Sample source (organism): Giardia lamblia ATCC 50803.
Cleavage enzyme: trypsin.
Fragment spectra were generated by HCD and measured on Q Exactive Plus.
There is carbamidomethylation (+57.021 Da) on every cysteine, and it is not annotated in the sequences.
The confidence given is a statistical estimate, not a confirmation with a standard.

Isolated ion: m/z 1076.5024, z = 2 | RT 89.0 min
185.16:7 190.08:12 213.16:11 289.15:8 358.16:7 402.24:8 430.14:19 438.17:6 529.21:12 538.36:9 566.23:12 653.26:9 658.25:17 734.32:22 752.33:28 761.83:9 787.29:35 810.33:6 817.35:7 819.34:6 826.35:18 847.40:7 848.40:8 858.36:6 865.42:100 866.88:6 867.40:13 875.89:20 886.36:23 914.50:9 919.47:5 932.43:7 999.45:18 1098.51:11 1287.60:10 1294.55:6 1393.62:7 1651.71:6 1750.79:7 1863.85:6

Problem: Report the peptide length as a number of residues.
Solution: The peptide has 20 residues.

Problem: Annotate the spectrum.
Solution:
190.08,y2 +GN
289.15,y3 +V
402.24,y4 +L
1287.60,y12
438.17,b4
566.23,b5 +Q
653.26,b6 +S
752.33,b7 +V
865.42,b8 +I
1294.55,b12
1393.62,b13 +V
761.83,b14²⁺ +E
1651.71,b15 +E
826.35,b15²⁺
1750.79,b16 +V
875.89,b16²⁺
1863.85,b17 +L
932.43,b17²⁺
734.32,b7-H2O
847.40,b8-H2O
848.40,b8-NH3
817.35,b15-H2O²⁺
866.88,b16-H2O²⁺
185.16,int VI-CO
213.16,int VI
358.16,int VEE
430.14,int PCGD
529.21,int PCGDV
658.25,int PCGDVE

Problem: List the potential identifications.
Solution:
1. DNAHQSVIPCGDVEEVLVGN, probability 99%

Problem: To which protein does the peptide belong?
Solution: VSP (GL50803_00137707, A8BBH5, Giardia intestinalis), residues 133 to 152; the same sequence is also encoded elsewhere (other genes: 1).

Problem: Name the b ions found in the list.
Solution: b4, b5, b6, b7, b8, b12, b13, b14, b15, b16 and b17.

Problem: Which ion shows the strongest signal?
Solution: The signal at m/z 865.42 corresponds to b8, namely the first 8 residues (DNAHQSVI), charge 1+.

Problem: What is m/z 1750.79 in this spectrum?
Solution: The peak at m/z 1750.79 comes from b16, that is, the first 16 residues (DNAHQSVIPCGDVEEV), charge 1+.